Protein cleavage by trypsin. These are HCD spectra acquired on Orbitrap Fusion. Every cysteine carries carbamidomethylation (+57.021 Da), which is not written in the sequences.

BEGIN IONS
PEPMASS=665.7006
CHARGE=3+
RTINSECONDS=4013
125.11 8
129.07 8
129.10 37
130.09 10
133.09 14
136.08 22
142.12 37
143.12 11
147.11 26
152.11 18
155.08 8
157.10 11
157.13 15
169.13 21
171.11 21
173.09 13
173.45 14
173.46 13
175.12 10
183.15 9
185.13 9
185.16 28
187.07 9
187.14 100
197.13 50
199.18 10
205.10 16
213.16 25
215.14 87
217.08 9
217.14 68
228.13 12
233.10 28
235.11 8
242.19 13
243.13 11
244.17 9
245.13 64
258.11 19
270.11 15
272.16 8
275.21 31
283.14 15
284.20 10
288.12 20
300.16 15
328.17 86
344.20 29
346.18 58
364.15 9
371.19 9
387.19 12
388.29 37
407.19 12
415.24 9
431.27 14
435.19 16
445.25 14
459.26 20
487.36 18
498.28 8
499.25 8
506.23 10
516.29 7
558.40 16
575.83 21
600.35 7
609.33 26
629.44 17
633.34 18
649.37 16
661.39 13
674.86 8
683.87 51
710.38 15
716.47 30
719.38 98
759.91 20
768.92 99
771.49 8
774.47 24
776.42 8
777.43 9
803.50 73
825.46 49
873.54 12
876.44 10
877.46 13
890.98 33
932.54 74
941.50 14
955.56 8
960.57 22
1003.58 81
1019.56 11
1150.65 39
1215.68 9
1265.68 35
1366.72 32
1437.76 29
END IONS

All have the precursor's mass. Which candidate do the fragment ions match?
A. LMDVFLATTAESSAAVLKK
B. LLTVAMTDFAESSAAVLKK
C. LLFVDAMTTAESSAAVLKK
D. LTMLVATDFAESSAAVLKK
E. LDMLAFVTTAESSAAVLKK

The answer is D. Ion matches (b and y): 13 for A, 17 for B, 11 for C, 25 for D and 11 for E.

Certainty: 0.99
Annotated peaks:
147.11 → y1+
275.21 → y2+
388.29 → y3+
487.36 → y4+
558.40 → y5+
629.44 → y6+
716.47 → y7+
803.50 → y8+
932.54 → y9+
1003.58 → y10+
1150.65 → y11+
575.83 → y11++
1265.68 → y12+
633.34 → y12++
1366.72 → y13+
683.87 → y13++
1437.76 → y14+
719.38 → y14++
768.92 → y15++
825.46 → y16++
890.98 → y17++
941.50 → y18++
215.14 → b2+
346.18 → b3+
459.26 → b4+
129.10 → y1-H2O+
130.09 → y1-NH3+
674.86 → y13-H2O++
710.38 → y14-H2O++
759.91 → y15-H2O++
197.13 → b2-H2O+
328.17 → b3-H2O+
187.14 → a2+
431.27 → a4+
143.12 → internal-VA-CO
155.08 → internal-AT-H2O
171.11 → internal-VA
173.09 → internal-AT
185.16 → internal-LV-CO
205.10 → internal-TM-CO
213.16 → internal-LV
217.08 → internal-TD
217.14 → internal-ML-CO
233.10 → internal-TM
242.19 → internal-LK
245.13 → internal-ML
270.11 → internal-ATD-H2O
272.16 → internal-VAT
284.20 → internal-LVA
288.12 → internal-ATD
344.20 → internal-MLV
364.15 → internal-TDF
387.19 → internal-VATD
415.24 → internal-MLVA
435.19 → internal-ATDF
445.25 → internal-TMLV